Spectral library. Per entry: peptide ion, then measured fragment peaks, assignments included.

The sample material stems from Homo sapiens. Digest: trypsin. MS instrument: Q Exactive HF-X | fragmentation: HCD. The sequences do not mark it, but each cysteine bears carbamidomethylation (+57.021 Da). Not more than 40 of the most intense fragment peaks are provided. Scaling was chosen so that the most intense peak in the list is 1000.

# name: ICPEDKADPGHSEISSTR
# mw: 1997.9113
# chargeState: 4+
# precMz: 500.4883
#mass/charge, I, ion
110.072, 290, H immonium
129.103, 308, 
131.119, 556, 
133.044, 110, C(cam) immonium
136.077, 169, 
157.135, 166, 
173.129, 255, 
175.120, 187, y1
199.109, 209, internal PE-CO
213.327, 103, 
227.103, 153, internal PE
244.167, 210, 
246.128, 180, a2
257.096, 221, 
258.091, 133, internal CP
274.124, 266, b2
301.302, 208, 
315.166, 114, internal DKA
342.133, 163, internal PED
382.156, 176, 
391.162, 104, 
404.167, 150, 
449.726, 140, y8-H2O++
450.231, 286, y4
458.730, 219, y8++
460.221, 165, 
474.217, 110, 
492.237, 114, 
526.762, 279, y10-H2O++
535.768, 1000, y10++
563.319, 183, y5
575.943, 401, y16+++
623.285, 121, 
639.843, 170, 
656.295, 370, internal PEDKAD
692.360, 128, y6
693.355, 132, 
750.359, 133, y14++
779.392, 426, y7
1070.524, 119, y10
Confidence: 0.99